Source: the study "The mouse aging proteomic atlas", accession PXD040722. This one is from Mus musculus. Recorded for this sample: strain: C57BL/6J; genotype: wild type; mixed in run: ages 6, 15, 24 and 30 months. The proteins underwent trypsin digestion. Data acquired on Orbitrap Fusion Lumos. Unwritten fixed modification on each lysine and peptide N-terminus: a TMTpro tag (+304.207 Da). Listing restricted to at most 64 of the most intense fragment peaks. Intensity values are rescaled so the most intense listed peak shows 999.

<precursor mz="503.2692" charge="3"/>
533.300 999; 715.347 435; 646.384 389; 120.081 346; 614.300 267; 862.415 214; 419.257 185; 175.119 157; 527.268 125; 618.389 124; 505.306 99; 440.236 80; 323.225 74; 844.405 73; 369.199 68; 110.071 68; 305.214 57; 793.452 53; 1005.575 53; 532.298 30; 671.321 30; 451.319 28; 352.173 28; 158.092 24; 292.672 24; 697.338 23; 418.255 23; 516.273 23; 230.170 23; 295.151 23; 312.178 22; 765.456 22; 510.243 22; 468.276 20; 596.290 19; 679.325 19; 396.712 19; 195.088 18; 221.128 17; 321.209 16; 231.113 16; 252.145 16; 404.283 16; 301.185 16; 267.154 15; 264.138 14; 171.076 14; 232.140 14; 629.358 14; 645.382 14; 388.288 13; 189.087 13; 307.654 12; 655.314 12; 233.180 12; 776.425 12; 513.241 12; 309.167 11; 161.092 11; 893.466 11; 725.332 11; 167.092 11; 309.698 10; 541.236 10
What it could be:
1) NNLFTSSAGHR [99%]
Monoisotopic mass: 1506.7864 Da; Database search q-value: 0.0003; Residues whose order the peaks leave open: none
Marked peaks: y_1 +R at 175.12 | y_2 +H at 312.18 | y_3 +G at 369.20 | y_4 +A at 440.24 | y_5 +S at 527.27 | y_5(2+) at 264.14 | y_6 +S at 614.30 | y_6(2+) at 307.65 | y_7 +T at 715.35 | y_8 +F at 862.42 | b_1 +N at 419.26 | b_2 +N at 533.30 | b_3 +L at 646.38 | b_4 +F at 793.45 | y_1-NH3 at 158.09 | y_2-NH3 at 295.15 | y_3-NH3 at 352.17 | y_5-NH3 at 510.24 | y_6-H2O at 596.29 | y_7-H2O at 697.34 | y_8-H2O at 844.41 | b_2-NH3 at 516.27 | b_3-NH3 at 629.36 | b_4-NH3 at 776.43 | a_2 at 505.31 | a_3 at 618.39 | a_4 at 765.46 | internal TS-CO at 161.09 | internal GH-CO at 167.09 | internal TS-H2O at 171.08 | internal TS at 189.09 | internal GH at 195.09 | immonium H at 110.07 | immonium F at 120.08 | cleaved tag at 305.21